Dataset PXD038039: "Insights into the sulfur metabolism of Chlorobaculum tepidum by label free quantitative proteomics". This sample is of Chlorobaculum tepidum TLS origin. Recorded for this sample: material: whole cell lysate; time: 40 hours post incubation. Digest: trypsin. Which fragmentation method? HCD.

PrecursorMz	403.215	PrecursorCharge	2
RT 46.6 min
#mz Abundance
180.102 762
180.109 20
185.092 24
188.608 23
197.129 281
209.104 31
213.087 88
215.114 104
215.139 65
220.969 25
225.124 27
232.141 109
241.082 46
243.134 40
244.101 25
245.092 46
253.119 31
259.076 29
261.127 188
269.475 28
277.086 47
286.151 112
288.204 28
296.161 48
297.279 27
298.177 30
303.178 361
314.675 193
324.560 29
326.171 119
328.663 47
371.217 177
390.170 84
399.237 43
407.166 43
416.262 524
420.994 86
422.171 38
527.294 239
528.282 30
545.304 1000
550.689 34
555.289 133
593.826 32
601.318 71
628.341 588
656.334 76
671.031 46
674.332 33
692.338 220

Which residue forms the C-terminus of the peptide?
R (arginine).

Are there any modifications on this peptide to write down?
Yes - oxidation on M2.

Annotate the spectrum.
197.129 b2-CH4SO | 215.114 y2-NH3 | 215.139 internal-EL-CO | 225.124 internal-EL-H2O | 232.141 y2 | 243.134 internal-EL | 259.076 internal-M(ox)E-H2O | 261.127 b2 | 277.086 internal-M(ox)E | 286.151 y3-NH3 | 303.178 y3 | 326.171 b3-CH4SO | 371.217 parent-CH4SO 2+ | 390.170 b3 | 399.237 y4-NH3 | 416.262 y4 | 527.294 y5-H2O | 528.282 y5-NH3 | 545.304 y5 | 628.341 y6-CH4SO | 674.332 y6-H2O | 692.338 y6

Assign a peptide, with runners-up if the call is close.
#1 LM(ox)ELAGR (prob. 0.99)